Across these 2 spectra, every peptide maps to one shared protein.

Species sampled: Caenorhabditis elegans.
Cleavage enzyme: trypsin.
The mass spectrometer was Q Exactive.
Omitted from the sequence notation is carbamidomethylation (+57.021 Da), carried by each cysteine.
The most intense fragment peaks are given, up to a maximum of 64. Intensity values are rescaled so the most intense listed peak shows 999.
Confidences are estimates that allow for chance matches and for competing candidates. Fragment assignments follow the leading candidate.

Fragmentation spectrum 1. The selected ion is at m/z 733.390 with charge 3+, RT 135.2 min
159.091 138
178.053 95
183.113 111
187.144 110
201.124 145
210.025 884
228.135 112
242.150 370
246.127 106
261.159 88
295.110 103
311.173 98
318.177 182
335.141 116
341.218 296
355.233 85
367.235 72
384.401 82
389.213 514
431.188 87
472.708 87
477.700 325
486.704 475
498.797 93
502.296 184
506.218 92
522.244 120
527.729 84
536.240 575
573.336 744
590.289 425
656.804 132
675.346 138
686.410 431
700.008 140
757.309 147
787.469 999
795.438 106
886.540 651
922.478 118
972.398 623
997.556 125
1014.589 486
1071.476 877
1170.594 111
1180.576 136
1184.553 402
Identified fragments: 183.113 -> int VT-18; 201.124 -> int VT; 228.135 -> int LN; 242.150 -> int LQ; 246.127 -> a2; 261.159 -> y2; 318.177 -> y3; 341.218 -> int QVL; 389.213 -> y4; 477.700 -> b8-18^2; 486.704 -> b8^2; 498.797 -> y10-18^2; 502.296 -> y5; 527.729 -> b9-17^2; 536.240 -> b9^2; 573.336 -> y6; 656.804 -> b11^2; 686.410 -> y7; 757.309 -> b6; 787.469 -> y8; 886.540 -> y9; 972.398 -> b8; 997.556 -> y10-17; 1014.589 -> y10; 1071.476 -> b9; 1184.553 -> b10
Potential peptides:
  CLNTHMSQVLQVTLAIAGNK, almost certain, 99%

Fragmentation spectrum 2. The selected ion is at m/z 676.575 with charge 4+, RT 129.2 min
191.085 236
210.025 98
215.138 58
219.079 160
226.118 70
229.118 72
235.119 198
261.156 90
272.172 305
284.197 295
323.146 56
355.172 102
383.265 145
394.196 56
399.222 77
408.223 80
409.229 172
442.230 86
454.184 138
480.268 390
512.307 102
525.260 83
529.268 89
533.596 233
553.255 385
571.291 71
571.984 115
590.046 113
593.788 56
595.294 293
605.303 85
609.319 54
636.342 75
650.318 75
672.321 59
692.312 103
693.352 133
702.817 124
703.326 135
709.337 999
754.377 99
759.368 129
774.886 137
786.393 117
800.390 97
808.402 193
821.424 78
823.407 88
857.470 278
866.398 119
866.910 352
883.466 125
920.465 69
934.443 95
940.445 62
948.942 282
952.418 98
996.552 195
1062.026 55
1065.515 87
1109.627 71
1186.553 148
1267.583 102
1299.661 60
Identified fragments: 191.085 -> a2; 215.138 -> int IT; 219.079 -> b2; 235.119 -> int PH; 272.172 -> y2; 355.172 -> y6^2; 409.229 -> y3; 480.268 -> y4; 593.788 -> y10^2; 595.294 -> y5; 605.303 -> int PHIEQ; 650.318 -> y11^2; 672.321 -> precursor-17^4; 692.312 -> y6-17; 702.817 -> b12^2; 709.337 -> y6; 754.377 -> y13^2; 759.368 -> b13^2; 808.402 -> y7; 866.910 -> b15^2; 952.418 -> b8; 1065.515 -> b9; 1186.553 -> y10; 1267.583 -> b11; 1299.661 -> y11
Potential peptides:
  SMEPHIEQIMAHITNYVNDAHPR, almost certain, 99%

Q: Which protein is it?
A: Importin N-terminal domain-containing protein (imb-3, Q9N5V3).

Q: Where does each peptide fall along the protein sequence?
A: CLNTHMSQVLQVTLAIAGNK (245-264), SMEPHIEQIMAHITNYVNDAHPR (389-411).

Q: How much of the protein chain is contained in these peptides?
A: 43 of 1092 residues (4%).